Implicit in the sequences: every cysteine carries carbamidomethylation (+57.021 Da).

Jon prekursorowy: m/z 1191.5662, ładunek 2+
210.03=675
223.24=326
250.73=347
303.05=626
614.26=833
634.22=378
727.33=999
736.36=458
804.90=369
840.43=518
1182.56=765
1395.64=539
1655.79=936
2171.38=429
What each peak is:
ion	m/z
b7	614.26
b8	727.33
y6	736.36
b9	840.43
precursor-H2O^2	1182.56
y12	1395.64
y14	1655.79
Peptide matches:
1) SSSGGTHLLFSNETLDSTEFPR (confidence 60%)
2) something unlisted (confidence 40%)
Neutral mass: 2381.118 Da

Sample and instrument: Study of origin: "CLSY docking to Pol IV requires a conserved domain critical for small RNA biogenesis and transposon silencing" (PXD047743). The sample comes from Arabidopsis thaliana. Proteolysis: trypsin. Instrument | Q Exactive.